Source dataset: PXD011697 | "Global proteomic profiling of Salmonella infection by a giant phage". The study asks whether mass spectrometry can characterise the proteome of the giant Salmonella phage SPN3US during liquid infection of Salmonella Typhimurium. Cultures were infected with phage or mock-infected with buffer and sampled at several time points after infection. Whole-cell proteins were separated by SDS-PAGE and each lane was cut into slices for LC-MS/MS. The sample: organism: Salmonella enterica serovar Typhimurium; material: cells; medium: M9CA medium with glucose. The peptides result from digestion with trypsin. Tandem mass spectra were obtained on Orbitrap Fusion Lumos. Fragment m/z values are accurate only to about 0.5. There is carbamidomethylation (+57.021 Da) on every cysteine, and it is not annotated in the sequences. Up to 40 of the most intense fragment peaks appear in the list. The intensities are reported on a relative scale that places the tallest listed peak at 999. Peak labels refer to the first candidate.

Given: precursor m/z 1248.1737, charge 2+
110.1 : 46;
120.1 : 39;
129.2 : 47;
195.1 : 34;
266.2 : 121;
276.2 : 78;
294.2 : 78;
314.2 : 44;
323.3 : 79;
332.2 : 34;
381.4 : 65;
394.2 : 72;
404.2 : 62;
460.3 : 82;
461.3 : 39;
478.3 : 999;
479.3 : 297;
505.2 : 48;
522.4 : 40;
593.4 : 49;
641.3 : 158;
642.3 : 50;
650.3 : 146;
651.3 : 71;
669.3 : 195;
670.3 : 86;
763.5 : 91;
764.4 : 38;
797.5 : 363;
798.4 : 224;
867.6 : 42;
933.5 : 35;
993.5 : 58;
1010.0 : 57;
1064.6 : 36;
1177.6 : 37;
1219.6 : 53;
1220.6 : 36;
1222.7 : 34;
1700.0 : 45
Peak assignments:
294.2	y2
381.4	y3
478.3	y4
593.4	y5
650.3	y6
763.5	y7
933.5	y9
1219.6	y13
404.2	b3
669.3	b6
797.5	b7
993.5	b9
1064.6	b10
1177.6	b11
129.2	y1-H2O
460.3	y4-H2O
641.3	a6
110.1	imm H
479.3	y4 isotope
670.3	b6 isotope
764.4	y7 isotope
798.4	b7 isotope
1220.6	y13 isotope
Candidates, best first:
#1 FQQAGHKPVALVGGATGLIGDPSFK (99%)
Modifications: none | Matched intensity: 78% | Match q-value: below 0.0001 | Measured neutral mass: 2494.333 Da